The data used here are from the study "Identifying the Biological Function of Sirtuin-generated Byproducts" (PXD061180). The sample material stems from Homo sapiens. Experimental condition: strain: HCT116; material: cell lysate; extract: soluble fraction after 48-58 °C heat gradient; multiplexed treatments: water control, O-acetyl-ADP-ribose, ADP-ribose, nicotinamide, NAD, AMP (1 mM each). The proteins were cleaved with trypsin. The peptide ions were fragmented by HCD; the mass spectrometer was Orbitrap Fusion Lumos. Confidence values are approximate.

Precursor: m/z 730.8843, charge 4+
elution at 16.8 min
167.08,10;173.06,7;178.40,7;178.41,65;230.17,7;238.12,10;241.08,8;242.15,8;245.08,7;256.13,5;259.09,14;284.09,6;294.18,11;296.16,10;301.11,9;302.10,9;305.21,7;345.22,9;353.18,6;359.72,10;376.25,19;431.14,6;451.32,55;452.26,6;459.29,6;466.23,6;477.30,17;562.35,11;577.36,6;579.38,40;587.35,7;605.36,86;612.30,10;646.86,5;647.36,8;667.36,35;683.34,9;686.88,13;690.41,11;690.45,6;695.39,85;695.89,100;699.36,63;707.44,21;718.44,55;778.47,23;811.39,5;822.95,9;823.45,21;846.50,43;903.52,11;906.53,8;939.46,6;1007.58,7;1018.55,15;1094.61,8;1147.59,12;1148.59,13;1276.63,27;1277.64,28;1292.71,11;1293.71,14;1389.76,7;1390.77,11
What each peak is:
ion	m/z
y1 +K[TMTpro]	451.32
y2 +Q	579.38
y3 +Q	707.44
y4 +A	778.47
y5 +Q	906.53
y6 +T	1007.58
y7 +S	1094.61
y9 +PT	1292.71
y9^2+	646.86
y10 +P	1389.76
y10^2+	695.39
y13^2+ +PSA	822.95
b1 +[TMTpro]-A	376.25
b2 +T	477.30
b3 +Q	605.36
b4 +L	718.44
b5 +Q	846.50
b6 +G	903.52
b7 +D	1018.55
b8 +E	1147.59
b9 +E	1276.63
y2-NH3	562.35
y3-NH3	690.41
y10-NH3^2+	686.88
b2-H2O	459.29
b3-H2O	587.35
a3	577.36
a4	690.45
int(GD)	173.06
int(PSA-H2O)	238.12
int(EE-H2O)	241.08
int(QL)	242.15
int(DE)	245.08
int(PSA)	256.13
int(EE)	259.09
int(GDE-H2O)	284.09
int(PPT)	296.16
int(QGD)	301.11
int(GDE)	302.10
int(PSAP)	353.18
int(GDEE)	431.14
int(PPTSTQ)	612.30
cleaved tag	305.21
y9^2+ iso1	647.36
y10^2+ iso1	695.89
b8 iso1	1148.59
b9 iso1	1277.64
y9 iso1	1293.71
y10 iso1	1390.77
Leading candidate: [TMTpro]-ATQLQGDEEPSAPPTSTQAQQK[TMTpro]
P(correct): 0.99
Could also be: n/a
Mods: a TMTpro tag on the N-terminus and a TMTpro tag on K22 | Monoisotopic mass: 2919.5071 Da | Mass error: +0.3 ppm | Cleavages seen: 18 of 21 | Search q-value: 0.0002 | Protein: Pre-mRNA-splicing factor ATP-dependent RNA helicase DHX16 (DHX16, O60231) | Protein positions: 368-389 | Observed mass: 2919.508 Da | Stretches of unproven order: P10-A12, P14-T15